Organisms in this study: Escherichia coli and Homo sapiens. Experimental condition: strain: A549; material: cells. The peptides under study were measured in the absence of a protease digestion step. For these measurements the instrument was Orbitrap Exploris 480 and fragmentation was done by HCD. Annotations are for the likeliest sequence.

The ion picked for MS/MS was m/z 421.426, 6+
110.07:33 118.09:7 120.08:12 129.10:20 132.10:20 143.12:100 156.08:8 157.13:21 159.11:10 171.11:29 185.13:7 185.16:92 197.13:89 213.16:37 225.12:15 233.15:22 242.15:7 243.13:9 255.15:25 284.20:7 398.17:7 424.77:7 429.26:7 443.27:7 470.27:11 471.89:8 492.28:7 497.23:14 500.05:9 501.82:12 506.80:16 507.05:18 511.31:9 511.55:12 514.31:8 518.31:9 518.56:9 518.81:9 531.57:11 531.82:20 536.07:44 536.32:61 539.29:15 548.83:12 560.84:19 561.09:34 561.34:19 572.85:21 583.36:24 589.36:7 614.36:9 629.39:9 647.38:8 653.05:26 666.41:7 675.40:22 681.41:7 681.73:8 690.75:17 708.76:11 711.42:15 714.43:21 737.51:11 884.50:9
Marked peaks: 110.07: imm(H), 118.09: y1, 143.12: a2, 171.11: b2, 255.15: y2, 284.20: b3, 424.77: y7-NH3 2+, 501.82: y8 2+, 560.84: b11-NH3 2+, 561.34: b11-NH3 2+ 13C, 572.85: y10 2+, 629.39: y11 2+, 653.05: y17 3+, 690.75: y18 3+, 714.43: y19 3+
What it could be:
1) AVLVALKRAQSELAAHQKKILHV (99%)
Modifications: none | Formula: C114H199N35O29 | Backbone bonds with an ion: 10 of 22